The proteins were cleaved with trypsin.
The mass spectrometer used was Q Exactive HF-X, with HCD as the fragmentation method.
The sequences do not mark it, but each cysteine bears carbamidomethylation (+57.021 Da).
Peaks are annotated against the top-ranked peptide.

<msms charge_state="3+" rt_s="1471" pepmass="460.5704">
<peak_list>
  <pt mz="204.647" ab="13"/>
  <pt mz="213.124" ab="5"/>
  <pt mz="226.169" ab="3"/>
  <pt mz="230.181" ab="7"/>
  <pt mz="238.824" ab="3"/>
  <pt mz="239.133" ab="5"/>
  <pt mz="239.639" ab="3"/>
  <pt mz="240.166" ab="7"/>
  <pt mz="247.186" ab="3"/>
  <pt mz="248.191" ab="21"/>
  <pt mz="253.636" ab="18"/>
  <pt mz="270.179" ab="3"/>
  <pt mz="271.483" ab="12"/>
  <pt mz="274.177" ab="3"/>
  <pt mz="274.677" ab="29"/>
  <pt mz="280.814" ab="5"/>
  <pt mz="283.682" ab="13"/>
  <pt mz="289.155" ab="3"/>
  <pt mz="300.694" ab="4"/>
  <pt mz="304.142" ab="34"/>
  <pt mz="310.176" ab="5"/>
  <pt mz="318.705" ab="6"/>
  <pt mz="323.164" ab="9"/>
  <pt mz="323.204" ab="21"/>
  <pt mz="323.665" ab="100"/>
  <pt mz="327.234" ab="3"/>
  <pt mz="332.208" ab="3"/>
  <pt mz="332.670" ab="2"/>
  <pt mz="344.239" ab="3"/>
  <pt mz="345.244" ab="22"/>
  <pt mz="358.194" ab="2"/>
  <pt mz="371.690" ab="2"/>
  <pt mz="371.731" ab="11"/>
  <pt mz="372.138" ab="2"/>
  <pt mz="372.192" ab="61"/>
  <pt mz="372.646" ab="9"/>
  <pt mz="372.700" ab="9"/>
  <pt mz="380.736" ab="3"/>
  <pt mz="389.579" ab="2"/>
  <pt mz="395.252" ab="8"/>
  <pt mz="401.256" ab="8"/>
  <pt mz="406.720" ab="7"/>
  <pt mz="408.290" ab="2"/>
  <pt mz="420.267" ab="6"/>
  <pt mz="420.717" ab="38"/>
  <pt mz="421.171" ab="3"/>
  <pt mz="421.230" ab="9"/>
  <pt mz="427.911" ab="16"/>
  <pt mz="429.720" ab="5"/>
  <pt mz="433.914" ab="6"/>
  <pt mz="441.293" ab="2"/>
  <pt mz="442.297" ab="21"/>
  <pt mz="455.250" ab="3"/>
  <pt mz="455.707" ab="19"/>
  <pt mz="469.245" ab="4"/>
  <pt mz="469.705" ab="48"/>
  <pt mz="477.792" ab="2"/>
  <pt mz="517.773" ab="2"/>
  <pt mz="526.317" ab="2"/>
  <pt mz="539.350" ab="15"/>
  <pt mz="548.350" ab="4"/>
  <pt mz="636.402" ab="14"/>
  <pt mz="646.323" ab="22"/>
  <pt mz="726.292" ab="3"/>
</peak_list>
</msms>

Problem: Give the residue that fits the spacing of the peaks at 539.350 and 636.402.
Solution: The gap comes to 97.052. The residue that fits is proline (P), residue mass 97.053.

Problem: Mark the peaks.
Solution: 248.191 is y2 +PK(+4); 345.244 is y3 +P; 442.297 is y4 +P; 539.350 is y5 +P; 270.179 is y5(2+); 636.402 is y6 +P; 318.705 is y6(2+); 253.636 is b3(2+) +R(+6)R(+6)T(ph); 289.155 is b4(2+) +A; 469.705 is b7(2+) +S(ph)PP; 230.181 is y2-H2O; 327.234 is y3-H2O; 408.290 is b3-H3PO4; 204.647 is b3-H3PO4(2+); 240.166 is b4-H3PO4(2+); 646.323 is b5-H3PO4; 726.292 is b5-H2O; 323.665 is b5-H3PO4(2+); 372.192 is b6-H3PO4(2+); 420.717 is b7-H3PO4(2+); 469.245 is b8-H3PO4(2+); 517.773 is b9-H3PO4(2+); 427.911 is parent-H3PO4(3+)

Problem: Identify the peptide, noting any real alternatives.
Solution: R(+6)R(+6)T(ph)AS(ph)PPPPPK(+4) 99%

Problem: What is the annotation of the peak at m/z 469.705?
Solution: The identity of the m/z 469.705 peak is b7(2+): the first 7 residues (RRTASPP), charge 2+.

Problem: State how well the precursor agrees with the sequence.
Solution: The calculated m/z comes out at 460.5694, for an error of +2.1 ppm.